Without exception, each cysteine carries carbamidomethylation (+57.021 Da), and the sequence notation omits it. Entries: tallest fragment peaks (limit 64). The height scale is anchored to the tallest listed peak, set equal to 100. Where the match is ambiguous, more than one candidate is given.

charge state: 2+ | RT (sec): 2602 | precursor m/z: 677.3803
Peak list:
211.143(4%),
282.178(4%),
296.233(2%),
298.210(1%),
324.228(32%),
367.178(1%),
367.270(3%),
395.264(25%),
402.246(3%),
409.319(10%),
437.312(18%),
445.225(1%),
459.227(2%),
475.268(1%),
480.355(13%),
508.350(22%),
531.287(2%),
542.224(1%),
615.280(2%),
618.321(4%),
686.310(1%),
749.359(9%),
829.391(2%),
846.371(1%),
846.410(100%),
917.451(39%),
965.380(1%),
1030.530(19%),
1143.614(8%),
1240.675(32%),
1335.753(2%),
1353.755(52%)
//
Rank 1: PILIAGSGQPCIK
Probability: 85%
Modified residues: only the fixed ones
Precursor error: -1.9 ppm
Backbone bonds with an ion: 4 of 12
Interpreted peaks: 846.410 = y8, 1353.755 = precursor, 917.451 = y9, 324.228 = b3, 508.350 = b5, 1030.530 = y10, 437.312 = b4, 480.355 = a5, 409.319 = a4, 1143.614 = y11, 211.143 = b2, 459.227 = y9++, 829.391 = y8-NH3, 296.233 = a3, 298.210 = internal-LIA

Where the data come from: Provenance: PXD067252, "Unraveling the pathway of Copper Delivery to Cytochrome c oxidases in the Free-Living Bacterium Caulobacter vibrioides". The sample material stems from Caulobacter vibrioides NA1000. The sample: strain: NA1000; material: whole cells. The protein sample was treated with trypsin for digestion. Measured on timsTOF Pro.